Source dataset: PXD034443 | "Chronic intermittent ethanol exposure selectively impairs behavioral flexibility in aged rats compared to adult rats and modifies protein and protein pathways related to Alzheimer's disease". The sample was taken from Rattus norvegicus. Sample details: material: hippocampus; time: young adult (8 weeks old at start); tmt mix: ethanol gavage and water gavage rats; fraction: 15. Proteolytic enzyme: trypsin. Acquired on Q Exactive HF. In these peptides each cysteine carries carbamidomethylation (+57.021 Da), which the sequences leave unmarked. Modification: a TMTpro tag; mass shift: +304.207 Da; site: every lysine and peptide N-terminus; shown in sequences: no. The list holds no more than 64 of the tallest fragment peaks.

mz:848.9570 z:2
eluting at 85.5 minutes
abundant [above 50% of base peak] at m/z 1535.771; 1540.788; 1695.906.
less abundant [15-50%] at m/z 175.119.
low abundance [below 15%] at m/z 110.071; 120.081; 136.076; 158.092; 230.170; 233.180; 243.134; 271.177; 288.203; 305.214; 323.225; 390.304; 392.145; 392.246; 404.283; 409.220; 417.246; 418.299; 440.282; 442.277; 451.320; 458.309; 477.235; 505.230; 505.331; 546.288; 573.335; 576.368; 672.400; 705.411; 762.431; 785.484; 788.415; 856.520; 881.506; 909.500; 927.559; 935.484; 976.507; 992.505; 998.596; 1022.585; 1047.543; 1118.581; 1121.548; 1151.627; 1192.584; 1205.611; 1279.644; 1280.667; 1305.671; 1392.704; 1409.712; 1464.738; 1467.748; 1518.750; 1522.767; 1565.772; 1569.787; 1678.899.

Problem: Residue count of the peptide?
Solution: Its length is 12 residues.

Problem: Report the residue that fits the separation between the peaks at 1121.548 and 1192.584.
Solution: The step is 71.036; alanine (A) has residue mass 71.037 and matches it.

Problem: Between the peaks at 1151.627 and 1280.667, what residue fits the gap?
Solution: Observed difference: 129.040. Matching residue: glutamate (E). Residue mass: 129.043.

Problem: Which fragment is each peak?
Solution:
y1 +R: 175.119
y2 +L: 288.203
y3 +E: 417.246
y4 +E: 546.288
y6 +LE: 788.415
y7 +F: 935.484
y8 +G: 992.505
y9 +E: 1121.548
y10 +A: 1192.584
y11 +L: 1305.671
b1 +S: 392.246
b2 +L: 505.331
b3 +A: 576.368
b4 +E: 705.411
b5 +G: 762.431
b6 +F: 909.500
b7 +L: 1022.585
b8 +E: 1151.627
b9 +E: 1280.667
b10 +E: 1409.712
y1-NH3: 158.092
y2-NH3: 271.177
a6: 881.506
imm(F): 120.081
cleaved tag: 305.214

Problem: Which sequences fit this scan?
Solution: SLAEGFLEEELR
Estimated probability: 0.99

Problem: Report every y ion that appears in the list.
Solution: y1, y2, y3, y4, y6, y7, y8, y9, y10 and y11.

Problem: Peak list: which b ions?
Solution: b1, b2, b3, b4, b5, b6, b7, b8, b9 and b10.

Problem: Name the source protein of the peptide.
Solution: Single-strand selective monofunctional uracil-DNA glycosylase (Smug1, Q811Q1), residues 26 to 37.